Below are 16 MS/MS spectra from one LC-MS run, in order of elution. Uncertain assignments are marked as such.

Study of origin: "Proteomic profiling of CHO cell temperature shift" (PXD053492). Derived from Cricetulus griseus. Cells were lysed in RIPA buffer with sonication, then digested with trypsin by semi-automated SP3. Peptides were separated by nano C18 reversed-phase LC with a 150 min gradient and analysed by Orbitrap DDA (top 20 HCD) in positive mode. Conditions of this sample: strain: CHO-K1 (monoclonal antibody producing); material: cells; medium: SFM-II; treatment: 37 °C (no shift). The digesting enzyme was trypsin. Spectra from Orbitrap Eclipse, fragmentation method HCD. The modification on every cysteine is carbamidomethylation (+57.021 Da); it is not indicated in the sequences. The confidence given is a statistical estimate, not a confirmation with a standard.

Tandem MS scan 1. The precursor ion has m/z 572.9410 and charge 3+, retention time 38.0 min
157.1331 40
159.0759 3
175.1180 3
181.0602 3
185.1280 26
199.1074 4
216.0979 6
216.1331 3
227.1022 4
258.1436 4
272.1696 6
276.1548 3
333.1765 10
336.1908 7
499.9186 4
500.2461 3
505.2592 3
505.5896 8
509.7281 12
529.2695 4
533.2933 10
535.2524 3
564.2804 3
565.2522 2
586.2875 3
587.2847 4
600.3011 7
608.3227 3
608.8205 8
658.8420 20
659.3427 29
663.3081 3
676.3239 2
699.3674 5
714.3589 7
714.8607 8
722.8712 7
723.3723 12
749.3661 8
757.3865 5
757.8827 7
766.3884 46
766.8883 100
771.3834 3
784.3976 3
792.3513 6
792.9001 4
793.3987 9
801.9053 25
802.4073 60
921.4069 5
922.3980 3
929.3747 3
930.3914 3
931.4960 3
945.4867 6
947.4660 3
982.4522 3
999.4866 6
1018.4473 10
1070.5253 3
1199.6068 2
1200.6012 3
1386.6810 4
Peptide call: IDKNEVPEEQEQMK, probable, 90%
Theoretical neutral mass: 1715.8036 Da
Interpreted peaks: 509.7281 y8(2+); 535.2524 y4; 600.3011 b5; 663.3081 y5; 699.3674 b6; 792.3513 y6; 921.4069 y7; 1018.4473 y8
Probable co-eluting peptide: LASQTNRPVTDSLGEK (3+), giving 185.1280 b2; 276.1548 y2; 333.1765 y3; 533.2933 y5; 749.3661 y7; 945.4867 y9

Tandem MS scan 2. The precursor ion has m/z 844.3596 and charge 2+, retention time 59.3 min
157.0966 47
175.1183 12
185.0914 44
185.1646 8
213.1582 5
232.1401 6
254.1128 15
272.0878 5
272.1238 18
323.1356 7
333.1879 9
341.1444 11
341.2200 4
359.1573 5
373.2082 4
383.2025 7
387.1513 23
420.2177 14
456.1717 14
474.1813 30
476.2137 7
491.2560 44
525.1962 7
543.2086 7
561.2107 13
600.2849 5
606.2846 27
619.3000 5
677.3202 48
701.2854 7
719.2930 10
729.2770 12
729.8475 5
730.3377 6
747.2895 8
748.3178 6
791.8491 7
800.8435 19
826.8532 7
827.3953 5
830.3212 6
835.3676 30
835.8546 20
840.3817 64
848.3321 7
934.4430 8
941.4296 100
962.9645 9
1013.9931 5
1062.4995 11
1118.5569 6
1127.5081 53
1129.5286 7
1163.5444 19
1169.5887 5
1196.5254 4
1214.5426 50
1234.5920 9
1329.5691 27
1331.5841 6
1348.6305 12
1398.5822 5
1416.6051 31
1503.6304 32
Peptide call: SPSSDSWTYADASTGR, confident, 99%
Theoretical neutral mass: 1686.7122 Da
Interpreted peaks: 157.0966 a2; 175.1183 y1; 185.0914 b2; 232.1401 y2; 254.1128 b3-18; 272.1238 b3; 333.1879 y3; 341.1444 b4-18; 359.1573 b4; 387.1513 internal PSSD; 420.2177 y4; 456.1717 b5-18; 474.1813 b5; 491.2560 y5; 543.2086 b6-18; 561.2107 b6; 606.2846 y6; 677.3202 y7; 719.2930 a7; 729.2770 b7-18; 747.2895 b7; 791.8491 y15-18(2+); 800.8435 y15(2+); 830.3212 b8-18; 835.8546 precursor-17(2+); 840.3817 y8; 848.3321 b8; 941.4296 y9; 1127.5081 y10; 1196.5254 y11-18; 1214.5426 y11; 1329.5691 y12; 1398.5822 y13-18; 1416.6051 y13; 1503.6304 y14

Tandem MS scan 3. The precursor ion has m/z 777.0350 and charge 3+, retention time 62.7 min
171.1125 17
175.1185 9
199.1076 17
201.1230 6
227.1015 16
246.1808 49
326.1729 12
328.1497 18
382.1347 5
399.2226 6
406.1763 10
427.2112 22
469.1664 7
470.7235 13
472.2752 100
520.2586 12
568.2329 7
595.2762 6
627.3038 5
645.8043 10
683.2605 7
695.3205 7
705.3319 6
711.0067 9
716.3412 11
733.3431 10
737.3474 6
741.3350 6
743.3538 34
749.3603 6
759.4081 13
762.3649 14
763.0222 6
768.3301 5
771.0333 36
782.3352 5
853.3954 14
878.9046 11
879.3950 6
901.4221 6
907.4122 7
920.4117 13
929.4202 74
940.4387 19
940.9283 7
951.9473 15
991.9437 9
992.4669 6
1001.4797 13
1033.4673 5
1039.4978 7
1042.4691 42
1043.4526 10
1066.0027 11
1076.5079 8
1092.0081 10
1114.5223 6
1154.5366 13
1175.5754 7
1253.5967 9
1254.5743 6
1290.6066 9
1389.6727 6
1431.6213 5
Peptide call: LSLSGGGPEFQRCSHFFQM[+15.9949]K, probable, 90%
Theoretical neutral mass: 2328.0780 Da
Interpreted peaks: 201.1230 b2; 427.2112 y6(2+); 470.7235 y7(2+); 695.3205 b13(2+); 716.3412 y5; 771.0333 precursor-18(3+); 853.3954 y6; 879.3950 y13(2+); 940.4387 y7; 1092.0081 b19(2+); 1389.6727 b13

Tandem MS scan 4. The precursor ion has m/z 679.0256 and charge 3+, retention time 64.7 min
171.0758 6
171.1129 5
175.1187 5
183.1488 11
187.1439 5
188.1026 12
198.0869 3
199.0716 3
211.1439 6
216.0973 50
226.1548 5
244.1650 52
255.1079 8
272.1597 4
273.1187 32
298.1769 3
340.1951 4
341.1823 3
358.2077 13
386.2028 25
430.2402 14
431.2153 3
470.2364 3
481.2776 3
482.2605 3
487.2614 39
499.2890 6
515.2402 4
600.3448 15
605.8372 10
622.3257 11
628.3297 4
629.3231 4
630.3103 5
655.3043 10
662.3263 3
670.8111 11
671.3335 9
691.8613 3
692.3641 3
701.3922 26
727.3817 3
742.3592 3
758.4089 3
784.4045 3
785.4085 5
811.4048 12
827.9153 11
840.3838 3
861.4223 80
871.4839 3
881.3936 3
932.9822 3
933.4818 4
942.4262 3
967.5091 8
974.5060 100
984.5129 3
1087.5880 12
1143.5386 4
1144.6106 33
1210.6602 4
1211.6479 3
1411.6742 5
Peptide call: VAPLSNAGDPEIIKSPSDPK, probable, 90%
Theoretical neutral mass: 2034.0633 Da
Protein: Nardilysin (Nrdc, A0A8C2MUW3)
Interpreted peaks: 171.1129 b2; 226.1548 y2-18; 244.1650 y2; 341.1823 y3-18; 605.8372 y11(2+); 622.3257 y18(3+); 630.3103 y6; 691.8613 y13(2+); 692.3641 b8-18; 727.3817 y14(2+); 758.4089 y7; 784.4045 y15(2+); 827.9153 y16(2+); 871.4839 y8; 932.9822 y18(2+); 933.4818 y18(2+) isotope; 1210.6602 y11

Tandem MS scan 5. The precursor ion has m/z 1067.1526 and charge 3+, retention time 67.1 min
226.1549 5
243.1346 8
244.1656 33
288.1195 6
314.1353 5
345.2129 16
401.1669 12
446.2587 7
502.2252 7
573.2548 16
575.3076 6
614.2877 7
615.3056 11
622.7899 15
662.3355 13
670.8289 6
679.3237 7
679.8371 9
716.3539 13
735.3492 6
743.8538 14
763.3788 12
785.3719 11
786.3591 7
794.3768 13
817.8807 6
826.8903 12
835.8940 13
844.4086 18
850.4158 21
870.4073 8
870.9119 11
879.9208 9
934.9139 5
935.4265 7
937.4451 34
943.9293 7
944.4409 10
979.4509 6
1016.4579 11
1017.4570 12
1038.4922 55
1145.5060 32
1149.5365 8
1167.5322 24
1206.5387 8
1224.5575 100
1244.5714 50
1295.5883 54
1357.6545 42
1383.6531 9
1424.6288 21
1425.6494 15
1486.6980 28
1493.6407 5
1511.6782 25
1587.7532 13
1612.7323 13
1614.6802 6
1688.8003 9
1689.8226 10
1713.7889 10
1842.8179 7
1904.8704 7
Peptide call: ERTDLTQGDEVIETTSEAGETSSTSETTPK, confident, 99%
Theoretical neutral mass: 3198.4535 Da
Interpreted peaks: 226.1549 y2-18; 243.1346 internal IE; 244.1656 y2; 288.1195 internal SEA; 345.2129 y3; 401.1669 internal GDEV; 446.2587 y4; 502.2252 b4; 573.2548 b10(2+); 575.3076 y5; 615.3056 b5; 622.7899 b11(2+); 662.3355 y6; 670.8289 b12-17(2+); 679.3237 b12(2+); 716.3539 b6; 735.3492 b13-17(2+); 743.8538 b13(2+); 763.3788 y7; 785.3719 b14-18(2+); 794.3768 b14(2+); 835.8940 b15-18(2+); 844.4086 b7; 850.4158 y8; 937.4451 y9; 943.9293 b17-18(2+); 979.4509 b18-18(2+); 1016.4579 b9; 1017.4570 b9 isotope; 1038.4922 y10; 1145.5060 b10; 1149.5365 y11-18; 1167.5322 y11; 1206.5387 y12-18; 1224.5575 y12; 1244.5714 b11; 1295.5883 y13; 1357.6545 b12; 1424.6288 y14; 1486.6980 b13; 1493.6407 y15-18; 1511.6782 y15; 1587.7532 b14; 1612.7323 y16; 1688.8003 b15; 1713.7889 y17; 1842.8179 y18; 1904.8704 b17

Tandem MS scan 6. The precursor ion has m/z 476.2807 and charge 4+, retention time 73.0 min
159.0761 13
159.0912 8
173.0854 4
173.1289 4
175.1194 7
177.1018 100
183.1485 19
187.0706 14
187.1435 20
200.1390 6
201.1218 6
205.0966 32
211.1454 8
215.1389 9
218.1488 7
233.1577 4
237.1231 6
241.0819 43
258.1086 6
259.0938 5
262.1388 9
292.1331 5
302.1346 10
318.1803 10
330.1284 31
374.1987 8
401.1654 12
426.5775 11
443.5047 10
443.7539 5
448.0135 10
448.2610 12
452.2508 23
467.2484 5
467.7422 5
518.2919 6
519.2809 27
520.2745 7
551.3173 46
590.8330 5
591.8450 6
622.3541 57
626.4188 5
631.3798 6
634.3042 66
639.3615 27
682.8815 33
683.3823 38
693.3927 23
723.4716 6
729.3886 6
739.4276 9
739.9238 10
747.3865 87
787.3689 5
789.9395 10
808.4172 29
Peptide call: LPLTISPVARPQGHIFR, probable, 90%
Theoretical neutral mass: 1901.0999 Da
Protein: Tubulin tyrosine ligase-like family, member 12 (Ttll12, G3HXU0)
Interpreted peaks: 175.1194 y1; 183.1485 a2; 211.1454 b2; 426.5775 y11(3+); 448.0135 y16(4+); 448.2610 y16(4+) isotope; 590.8330 y10(2+); 639.3615 y11(2+); 682.8815 y12(2+); 683.3823 y12(2+) isotope; 739.4276 y13(2+); 739.9238 y13(2+) isotope; 789.9395 y14(2+)

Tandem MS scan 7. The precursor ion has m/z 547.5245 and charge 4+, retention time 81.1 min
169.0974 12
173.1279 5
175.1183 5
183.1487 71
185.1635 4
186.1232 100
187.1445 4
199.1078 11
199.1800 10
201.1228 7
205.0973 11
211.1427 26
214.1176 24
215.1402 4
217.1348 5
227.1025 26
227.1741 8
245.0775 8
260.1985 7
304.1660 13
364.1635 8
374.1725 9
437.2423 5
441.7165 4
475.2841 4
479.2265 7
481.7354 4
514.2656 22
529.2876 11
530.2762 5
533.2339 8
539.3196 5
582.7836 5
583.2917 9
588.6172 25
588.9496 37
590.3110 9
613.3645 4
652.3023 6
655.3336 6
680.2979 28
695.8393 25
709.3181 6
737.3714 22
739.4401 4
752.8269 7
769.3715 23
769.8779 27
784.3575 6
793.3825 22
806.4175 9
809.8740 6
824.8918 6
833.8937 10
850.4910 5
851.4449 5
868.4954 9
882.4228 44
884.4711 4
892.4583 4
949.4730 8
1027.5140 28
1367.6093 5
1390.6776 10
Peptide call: NVPLPEFPEHPFQEEHLK, confident, 99%
Theoretical neutral mass: 2186.0797 Da
Interpreted peaks: 186.1232 a2; 214.1176 b2; 260.1985 y2; 364.1635 internal PEH; 374.1725 internal PEF; 514.2656 y8(2+); 582.7836 y9(2+); 588.6172 y14(3+); 588.9496 y14(3+) isotope; 655.3336 y5; 695.8393 y11(2+); 769.3715 y12(2+); 769.8779 y12(2+) isotope; 824.8918 y13-18(2+); 833.8937 y13(2+); 882.4228 y14(2+); 1027.5140 y8; 1390.6776 y11

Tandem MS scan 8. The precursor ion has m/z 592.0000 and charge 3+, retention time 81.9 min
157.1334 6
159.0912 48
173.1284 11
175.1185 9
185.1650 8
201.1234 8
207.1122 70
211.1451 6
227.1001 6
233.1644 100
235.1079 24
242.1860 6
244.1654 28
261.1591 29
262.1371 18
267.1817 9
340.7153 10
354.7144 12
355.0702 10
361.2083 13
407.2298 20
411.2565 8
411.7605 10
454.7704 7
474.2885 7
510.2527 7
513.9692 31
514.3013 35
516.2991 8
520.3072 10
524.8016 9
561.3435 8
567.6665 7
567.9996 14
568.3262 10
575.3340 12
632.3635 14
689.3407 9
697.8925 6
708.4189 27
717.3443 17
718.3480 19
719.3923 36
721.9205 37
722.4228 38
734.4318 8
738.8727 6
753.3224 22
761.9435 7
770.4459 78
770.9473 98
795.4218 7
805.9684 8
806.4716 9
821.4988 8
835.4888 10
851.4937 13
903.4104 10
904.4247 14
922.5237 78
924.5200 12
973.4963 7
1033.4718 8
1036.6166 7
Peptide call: YAPPRPIFISGTIVDK, confident, 99%
Theoretical neutral mass: 1772.9825 Da
Protein: Methionine synthase (Mtr, G3HWD4)
Interpreted peaks: 207.1122 a2; 235.1079 b2; 262.1371 y2; 361.2083 y3; 474.2885 y4; 513.9692 y14(3+); 514.3013 y14(3+) isotope; 575.3340 y5; 632.3635 y6; 708.4189 internal PPRPIF; 719.3923 y7; 721.9205 y13(2+); 722.4228 y13(2+) isotope; 761.9435 y14-17(2+); 770.4459 y14(2+); 770.9473 y14(2+) isotope; 805.9684 y15(2+); 806.4716 y15(2+) isotope; 924.5200 b8-18

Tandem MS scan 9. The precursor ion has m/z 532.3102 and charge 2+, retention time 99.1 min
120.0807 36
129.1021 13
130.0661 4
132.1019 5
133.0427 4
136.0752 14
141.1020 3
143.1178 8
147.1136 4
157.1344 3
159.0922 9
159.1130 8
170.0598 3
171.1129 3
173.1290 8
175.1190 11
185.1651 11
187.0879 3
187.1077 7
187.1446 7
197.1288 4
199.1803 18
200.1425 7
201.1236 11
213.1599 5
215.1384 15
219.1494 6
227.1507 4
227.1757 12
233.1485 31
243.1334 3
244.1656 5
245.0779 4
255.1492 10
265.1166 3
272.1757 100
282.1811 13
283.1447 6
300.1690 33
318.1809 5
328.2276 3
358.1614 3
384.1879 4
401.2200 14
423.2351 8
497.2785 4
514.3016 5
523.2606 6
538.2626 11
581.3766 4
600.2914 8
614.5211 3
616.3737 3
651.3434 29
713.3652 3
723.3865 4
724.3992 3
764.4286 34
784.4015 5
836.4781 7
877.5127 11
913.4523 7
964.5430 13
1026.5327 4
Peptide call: VSILLDFTR, confident, 99%
Theoretical neutral mass: 1062.6073 Da
Interpreted peaks: 120.0807 Imm-F; 159.1130 a2; 175.1190 y1; 187.1077 b2; 282.1811 b3-18; 423.2351 y3; 538.2626 y4; 651.3434 y5; 764.4286 y6; 877.5127 y7; 964.5430 y8

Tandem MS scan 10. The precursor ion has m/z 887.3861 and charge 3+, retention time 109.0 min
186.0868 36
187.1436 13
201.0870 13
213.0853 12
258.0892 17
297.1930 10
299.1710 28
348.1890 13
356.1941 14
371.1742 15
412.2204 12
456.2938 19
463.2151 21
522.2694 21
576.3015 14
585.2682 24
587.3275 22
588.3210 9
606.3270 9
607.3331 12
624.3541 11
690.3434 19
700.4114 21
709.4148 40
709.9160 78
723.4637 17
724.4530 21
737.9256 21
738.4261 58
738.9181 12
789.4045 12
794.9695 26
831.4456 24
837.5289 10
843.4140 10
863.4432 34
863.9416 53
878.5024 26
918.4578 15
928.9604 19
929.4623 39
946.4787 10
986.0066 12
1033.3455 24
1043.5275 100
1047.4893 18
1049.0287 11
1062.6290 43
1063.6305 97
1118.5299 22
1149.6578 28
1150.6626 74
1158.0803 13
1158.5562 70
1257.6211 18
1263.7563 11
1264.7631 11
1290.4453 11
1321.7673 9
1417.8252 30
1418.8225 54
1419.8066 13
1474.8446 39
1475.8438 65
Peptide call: GQWECDQEPCLVDPDMINAINR, probable, 90%
Theoretical neutral mass: 2659.1465 Da
Protein: Tubulointerstitial nephritis antigen-like (Tinagl1, G3H1W4)
Interpreted peaks: 186.0868 b2; 371.1742 internal PCL; 522.2694 y9(2+); 585.2682 internal PCLVD; 587.3275 y5; 700.4114 y6; 831.4456 y7; 929.4623 y8-17; 946.4787 y8; 1043.5275 y9; 1158.5562 y10; 1257.6211 y11; 1290.4453 b10
Probable co-eluting peptide: NALGPGLSPELGPLPALR (2+), giving 299.1710 b3; 356.1941 b4; 456.2938 y4; 1062.6290 y10; 1149.6578 y11

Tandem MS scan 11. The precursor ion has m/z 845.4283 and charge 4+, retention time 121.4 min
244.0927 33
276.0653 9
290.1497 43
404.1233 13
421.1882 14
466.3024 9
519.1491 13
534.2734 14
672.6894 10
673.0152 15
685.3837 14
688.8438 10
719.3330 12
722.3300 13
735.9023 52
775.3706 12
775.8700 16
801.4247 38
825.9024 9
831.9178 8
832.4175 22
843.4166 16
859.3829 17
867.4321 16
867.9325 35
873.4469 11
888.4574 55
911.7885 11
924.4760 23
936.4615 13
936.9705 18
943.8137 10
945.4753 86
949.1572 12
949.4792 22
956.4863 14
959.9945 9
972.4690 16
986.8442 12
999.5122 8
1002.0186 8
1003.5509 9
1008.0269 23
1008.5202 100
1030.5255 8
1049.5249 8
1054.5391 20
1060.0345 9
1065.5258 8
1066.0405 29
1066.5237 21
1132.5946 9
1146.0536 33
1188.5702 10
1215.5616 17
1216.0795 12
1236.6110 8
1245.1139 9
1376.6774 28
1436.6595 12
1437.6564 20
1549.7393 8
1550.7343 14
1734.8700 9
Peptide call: AFAMIIDKLEEDINSSMTNSTAASRPPVTLR, probable, 90%
Theoretical neutral mass: 3377.6959 Da
Protein: Poly(rC)-binding protein 1 (Pcbp1, G3HXL1)
Interpreted peaks: 290.1497 b3; 421.1882 b4; 534.2734 b5; 685.3837 y13(2+); 688.8438 b12(2+); 735.9023 y14(2+); 801.4247 y15(2+); 873.4469 b8-17; 888.4574 y17(2+); 936.4615 y18-18(2+); 936.9705 y18-17(2+); 945.4753 y18(2+); 949.1572 y26(3+); 986.8442 y27(3+); 1002.0186 y19(2+); 1003.5509 b9; 1030.5255 y28(3+); 1132.5946 b10; 1188.5702 y22(2+); 1236.6110 y23-17(2+); 1245.1139 y23(2+); 1376.6774 b12
Probable co-eluting peptide: NECDPALALLSDYVLHNSNTMR (3+), giving 244.0927 b2; 404.1233 b3; 519.1491 b4; 859.3829 y7; 972.4690 y8; 1436.6595 y12; 1549.7393 y13

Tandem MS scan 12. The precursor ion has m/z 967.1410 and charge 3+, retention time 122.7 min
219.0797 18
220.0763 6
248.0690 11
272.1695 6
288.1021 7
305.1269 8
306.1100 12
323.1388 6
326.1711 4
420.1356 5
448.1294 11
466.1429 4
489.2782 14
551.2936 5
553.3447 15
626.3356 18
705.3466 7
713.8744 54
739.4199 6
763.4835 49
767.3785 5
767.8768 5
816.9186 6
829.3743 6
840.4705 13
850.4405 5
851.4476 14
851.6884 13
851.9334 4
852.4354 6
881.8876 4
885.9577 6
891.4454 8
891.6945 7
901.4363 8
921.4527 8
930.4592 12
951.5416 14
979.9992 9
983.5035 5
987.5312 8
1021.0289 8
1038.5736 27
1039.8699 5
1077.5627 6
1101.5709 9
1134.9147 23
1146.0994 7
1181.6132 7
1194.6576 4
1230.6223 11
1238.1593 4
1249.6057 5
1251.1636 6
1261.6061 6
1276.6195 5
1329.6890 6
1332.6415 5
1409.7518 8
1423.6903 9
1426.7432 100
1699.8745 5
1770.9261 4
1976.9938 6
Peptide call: VGLFAEMTHFQAEEDGVSGMPLPALPR, probable, 90%
Theoretical neutral mass: 2898.4044 Da
Protein: Rho guanine nucleotide exchange factor 2 (Arhgef2, G3HGA3)
Interpreted peaks: 272.1695 y2; 553.3447 y5; 763.4835 y7; 881.8876 b16(2+); 951.5416 y9; 1038.5736 y10; 1194.6576 y12; 1261.6061 b11; 1332.6415 b12
Probable co-eluting peptide: SMSCPSTGLEEDVLAHIGNVASSVPVENFTIHGGLSR (4+), giving 219.0797 b2; 306.1100 b3; 466.1429 b4; 489.2782 y5; 626.3356 y6; 739.4199 y7; 840.4705 y8; 987.5312 y9; 1101.5709 y10; 1230.6223 y11; 1329.6890 y12; 1426.7432 y13; 1699.8745 y16

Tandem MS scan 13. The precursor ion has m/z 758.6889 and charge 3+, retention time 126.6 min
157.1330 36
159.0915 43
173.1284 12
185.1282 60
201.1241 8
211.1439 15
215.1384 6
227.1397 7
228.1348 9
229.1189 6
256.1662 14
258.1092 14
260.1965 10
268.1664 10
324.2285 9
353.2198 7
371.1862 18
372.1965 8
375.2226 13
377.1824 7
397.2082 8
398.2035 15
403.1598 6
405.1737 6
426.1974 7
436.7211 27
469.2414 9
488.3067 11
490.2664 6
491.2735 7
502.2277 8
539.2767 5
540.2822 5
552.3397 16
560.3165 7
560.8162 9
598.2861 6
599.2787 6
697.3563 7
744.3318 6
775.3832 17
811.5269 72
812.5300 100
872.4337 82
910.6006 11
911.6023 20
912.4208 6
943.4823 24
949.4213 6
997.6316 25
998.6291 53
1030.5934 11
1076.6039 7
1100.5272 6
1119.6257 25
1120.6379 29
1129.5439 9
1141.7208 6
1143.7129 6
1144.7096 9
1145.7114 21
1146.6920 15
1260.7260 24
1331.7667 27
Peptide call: [+42.0106]-ALNGAEVDDFAWAPPTEAETK, probable, 90%
Theoretical neutral mass: 2273.0488 Da
Protein: Protein ZNRD2 (Znrd2, G3IGT5)
Interpreted peaks: 159.0915 Imm-W; 227.1397 b2; 258.1092 internal GAE; 398.2035 b4; 436.7211 y8(2+); 469.2414 b5; 598.2861 b6; 697.3563 b7; 775.3832 y7; 872.4337 y8; 943.4823 y9; 1129.5439 y10
Probable co-eluting peptide: LAADFSVPLIIDIK (2+), giving 185.1282 b2; 256.1662 b3; 260.1965 y2; 375.2226 y3; 488.3067 y4; 811.5269 y7; 910.6006 y8; 997.6316 y9

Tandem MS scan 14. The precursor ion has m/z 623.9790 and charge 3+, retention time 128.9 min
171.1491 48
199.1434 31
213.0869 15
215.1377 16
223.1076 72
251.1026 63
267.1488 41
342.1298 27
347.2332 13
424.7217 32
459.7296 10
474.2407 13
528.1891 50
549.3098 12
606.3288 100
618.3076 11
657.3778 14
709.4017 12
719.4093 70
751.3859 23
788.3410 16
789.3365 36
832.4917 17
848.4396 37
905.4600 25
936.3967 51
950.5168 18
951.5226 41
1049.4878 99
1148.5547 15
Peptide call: SYIPDEADFLLGMATVK, probable, 90%
Theoretical neutral mass: 1868.9230 Da
Protein: Caspase-8 (Casp8, B2CMK5)
Interpreted peaks: 223.1076 a2; 251.1026 b2; 342.1298 internal PDE; 347.2332 y3; 549.3098 y5; 606.3288 y6; 618.3076 precursor-17(3+); 719.4093 y7; 832.4917 y8

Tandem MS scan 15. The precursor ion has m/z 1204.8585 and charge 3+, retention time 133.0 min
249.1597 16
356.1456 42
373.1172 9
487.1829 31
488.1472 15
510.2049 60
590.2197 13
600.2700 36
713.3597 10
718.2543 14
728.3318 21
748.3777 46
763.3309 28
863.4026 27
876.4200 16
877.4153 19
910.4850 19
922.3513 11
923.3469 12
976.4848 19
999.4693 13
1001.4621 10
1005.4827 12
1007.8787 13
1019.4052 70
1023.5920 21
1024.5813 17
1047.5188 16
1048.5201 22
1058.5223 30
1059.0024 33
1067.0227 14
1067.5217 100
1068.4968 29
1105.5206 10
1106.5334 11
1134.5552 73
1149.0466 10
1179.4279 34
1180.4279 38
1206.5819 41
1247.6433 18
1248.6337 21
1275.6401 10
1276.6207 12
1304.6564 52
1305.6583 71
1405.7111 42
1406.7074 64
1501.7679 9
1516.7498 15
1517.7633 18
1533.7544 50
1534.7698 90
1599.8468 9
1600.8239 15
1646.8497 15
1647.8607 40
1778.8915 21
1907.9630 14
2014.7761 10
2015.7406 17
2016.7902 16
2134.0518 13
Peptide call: APLSLLDAEIFQSDVPCDDFTVCPPDNTCCR, possible, 60%
Interpreted peaks: 510.2049 y8(2+); 590.2197 y9(2+); 910.4850 b9; 922.3513 y7; 923.3469 y7 isotope; 1019.4052 y8; 1179.4279 y9; 1180.4279 y9 isotope; 1599.8468 b15
Probable co-eluting peptide: IYPEEMIQTGISAIDGMNSIAR (2+), giving 748.3777 y7; 763.3309 b6; 863.4026 y8; 876.4200 b7; 976.4848 y9; 1047.5188 y10; 1105.5206 b9; 1134.5552 y11; 1247.6433 y12; 1304.6564 y13; 1405.7111 y14; 1646.8497 y16

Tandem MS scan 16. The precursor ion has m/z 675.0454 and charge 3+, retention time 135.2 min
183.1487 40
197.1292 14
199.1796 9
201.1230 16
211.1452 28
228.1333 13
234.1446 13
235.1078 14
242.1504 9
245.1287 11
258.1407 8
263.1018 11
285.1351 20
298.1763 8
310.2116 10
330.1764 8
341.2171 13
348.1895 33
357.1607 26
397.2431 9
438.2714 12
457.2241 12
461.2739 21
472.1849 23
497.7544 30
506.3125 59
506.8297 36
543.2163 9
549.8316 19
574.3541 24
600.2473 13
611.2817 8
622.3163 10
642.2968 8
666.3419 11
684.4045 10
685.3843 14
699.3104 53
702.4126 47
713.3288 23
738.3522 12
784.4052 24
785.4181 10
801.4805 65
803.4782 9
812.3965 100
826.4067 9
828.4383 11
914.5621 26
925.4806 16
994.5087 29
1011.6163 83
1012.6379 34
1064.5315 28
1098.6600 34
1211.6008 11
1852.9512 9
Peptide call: VPCVDAGLISPLVQLLNSK, confident, 99%
Theoretical neutral mass: 2022.1183 Da
Protein: Rap1 GTPase-GDP dissociation stimulator 1 (Rap1gds1, A0A8C2MCG1)
Interpreted peaks: 183.1487 internal PL-28; 197.1292 b2; 201.1230 internal IS; 211.1452 internal PL; 228.1333 internal VQ; 234.1446 y2; 242.1504 internal QL; 298.1763 internal ISP; 310.2116 internal PLV; 330.1764 y3-18; 341.2171 internal LVQ; 348.1895 y3; 357.1607 b3; 397.2431 internal SPLV; 438.2714 internal PLVQ; 461.2739 y4; 472.1849 internal PCVD; 506.3125 y9(2+); 549.8316 y10(2+); 574.3541 y5; 600.2473 internal PCVDAG; 642.2968 b6; 684.4045 y6-18; 685.3843 y6-17; 699.3104 b7; 702.4126 y6; 784.4052 a8; 801.4805 y7; 812.3965 b8; 914.5621 y8; 925.4806 b9; 994.5087 b10-18; 1011.6163 y9; 1098.6600 y10